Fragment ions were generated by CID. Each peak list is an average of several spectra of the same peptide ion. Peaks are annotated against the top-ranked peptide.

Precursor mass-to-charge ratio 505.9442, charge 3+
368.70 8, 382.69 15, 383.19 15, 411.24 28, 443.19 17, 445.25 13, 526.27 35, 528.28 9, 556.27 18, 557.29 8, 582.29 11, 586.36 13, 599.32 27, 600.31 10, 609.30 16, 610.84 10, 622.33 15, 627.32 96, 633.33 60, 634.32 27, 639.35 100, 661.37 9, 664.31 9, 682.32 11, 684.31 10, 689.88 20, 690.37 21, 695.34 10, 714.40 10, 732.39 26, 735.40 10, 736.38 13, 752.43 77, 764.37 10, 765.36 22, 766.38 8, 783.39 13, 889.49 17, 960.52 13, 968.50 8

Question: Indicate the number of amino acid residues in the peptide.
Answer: A total of 13 residues.

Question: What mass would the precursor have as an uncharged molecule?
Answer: By the relation M = (m/z − 1.00728) × 3, M is 1514.811 Da.

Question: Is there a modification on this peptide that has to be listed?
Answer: No, none to report.

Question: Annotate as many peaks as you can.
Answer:
  411.24 y3 +VHR
  526.27 y4 +D
  639.35 y5 +L
  752.43 y6 +L
  889.49 y7 +H
  445.25 y7(2+)
  960.52 y8 +A
  610.84 y10(2+) +FL
  661.37 y11(2+) +T
  689.88 y12(2+) +G
  443.19 b4
  627.32 b6 +LA
  764.37 b7 +H
  382.69 b7(2+)
  735.40 y6-NH3
  609.30 b6-H2O
  599.32 a6
  736.38 a7
  383.19 b7(2+) isotope

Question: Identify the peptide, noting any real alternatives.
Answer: HGTFLAHLLDVHR (99%)

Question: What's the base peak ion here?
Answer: The peak at m/z 639.35 comes from y5, that is, the last 5 residues (LDVHR), charge 1+.

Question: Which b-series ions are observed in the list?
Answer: b4, b6 and b7.

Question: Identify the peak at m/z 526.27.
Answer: m/z 526.27: y4, the last 4 residues (DVHR), charge 1+.

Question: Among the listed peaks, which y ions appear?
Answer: y3, y4, y5, y6, y7, y8, y10, y11 and y12.